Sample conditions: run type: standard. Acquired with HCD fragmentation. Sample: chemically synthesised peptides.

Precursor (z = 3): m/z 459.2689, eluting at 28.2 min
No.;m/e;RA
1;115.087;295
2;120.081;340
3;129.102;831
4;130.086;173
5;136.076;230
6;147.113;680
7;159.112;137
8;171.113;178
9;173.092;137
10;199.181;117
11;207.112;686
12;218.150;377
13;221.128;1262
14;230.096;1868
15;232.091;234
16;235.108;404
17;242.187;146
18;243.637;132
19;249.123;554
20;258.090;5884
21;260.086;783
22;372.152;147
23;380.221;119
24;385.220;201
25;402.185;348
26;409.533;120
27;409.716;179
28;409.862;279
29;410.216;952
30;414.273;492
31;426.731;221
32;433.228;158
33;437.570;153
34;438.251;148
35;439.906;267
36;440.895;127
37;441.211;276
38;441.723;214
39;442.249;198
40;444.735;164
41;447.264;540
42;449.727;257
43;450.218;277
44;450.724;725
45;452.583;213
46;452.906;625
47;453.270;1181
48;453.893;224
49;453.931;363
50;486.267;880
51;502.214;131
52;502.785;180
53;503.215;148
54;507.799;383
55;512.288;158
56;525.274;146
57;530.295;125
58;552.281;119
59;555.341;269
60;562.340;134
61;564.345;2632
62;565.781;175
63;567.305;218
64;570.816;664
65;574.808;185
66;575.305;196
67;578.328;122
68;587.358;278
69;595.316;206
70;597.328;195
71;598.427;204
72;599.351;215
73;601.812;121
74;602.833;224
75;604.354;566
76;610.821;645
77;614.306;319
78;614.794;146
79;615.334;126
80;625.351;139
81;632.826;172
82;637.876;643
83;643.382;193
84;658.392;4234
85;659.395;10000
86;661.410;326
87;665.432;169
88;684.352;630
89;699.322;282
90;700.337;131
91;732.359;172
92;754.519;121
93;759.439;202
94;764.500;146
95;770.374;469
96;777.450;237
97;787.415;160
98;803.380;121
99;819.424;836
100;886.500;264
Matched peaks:
147.113 → y1 +K
385.220 → y3 +TH
486.267 → y4 +T
243.637 → y4(2+)
599.351 → y5 +L
886.500 → y8 +VST
507.799 → y9(2+) +K
564.345 → y10(2+) +I
637.876 → y11(2+) +F
249.123 → b2 +TF
777.450 → b7
129.102 → y1-H2O
130.086 → y1-NH3
555.341 → y10-H2O(2+)
658.392 → b6-H2O
759.439 → b7-H2O
380.221 → b7-H2O(2+)
221.128 → a2
453.270 → prec-H2O(3+)
120.081 → Imm-F
Peptide call: TFIKVSTLTTHK (prob. 0.99)
Mods: none; Formula: C63H106N16O18; Theoretical neutral mass: 1374.7871 Da; Matched intensity: 28%; Precursor neutral mass: 1374.785 Da